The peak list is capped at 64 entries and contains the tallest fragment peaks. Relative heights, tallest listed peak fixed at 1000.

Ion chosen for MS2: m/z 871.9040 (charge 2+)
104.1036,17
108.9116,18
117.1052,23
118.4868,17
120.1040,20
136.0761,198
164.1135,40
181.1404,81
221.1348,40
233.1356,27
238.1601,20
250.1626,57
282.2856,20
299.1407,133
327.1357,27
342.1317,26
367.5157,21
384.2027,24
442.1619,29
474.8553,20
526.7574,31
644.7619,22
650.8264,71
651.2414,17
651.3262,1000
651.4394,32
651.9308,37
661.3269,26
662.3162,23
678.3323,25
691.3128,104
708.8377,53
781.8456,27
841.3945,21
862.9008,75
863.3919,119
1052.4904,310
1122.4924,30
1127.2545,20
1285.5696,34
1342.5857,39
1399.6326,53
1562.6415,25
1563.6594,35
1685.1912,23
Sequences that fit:
1) YYDSR(+6)PGGYGYGYGR(+6) | near certain
Formula: C67[13C]12H103N21O24 | Theoretical neutral mass: 1741.7887 Da | Mass error: +2.7 ppm | Share of listed intensity explained: 84% | Cleavages seen: 10 of 14 | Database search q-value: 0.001 | Protein: RNA-binding protein 3 (RBM3, P98179) | Position in protein: 117-131 | Protein's organism: Homo sapiens | Neutral mass: 1741.793 Da
Identified fragments:
- immonium Y, 136.0761
- y_1-NH3, 164.1135
- y_1, 181.1404
- y_2-NH3, 221.1348
- y_2, 238.1601
- internal-SR(+6), 250.1626
- a_2, 299.1407
- b_2, 327.1357
- y_3-NH3, 384.2027
- b_3, 442.1619
- y_10(2+), 526.7574
- y_12(2+), 651.3262
- y_6, 678.3323
- b_5, 691.3128
- y_13(2+), 708.8377
- b_14(2+), 781.8456
- y_7, 841.3945
- parent-H2O(2+), 862.9008
- parent-NH3(2+), 863.3919
- y_10, 1052.4904
- b_10, 1122.4924
- b_11, 1285.5696
- b_12, 1342.5857
- y_13-NH3, 1399.6326
- b_14, 1562.6415

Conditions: The sample is from Homo sapiens. Conditions of this sample: strain: SNU-16; material: cells; health: stomach cancer; fraction: fraction 6. The sample was digested using trypsin. Instrument = Q Exactive; fragmentation = HCD.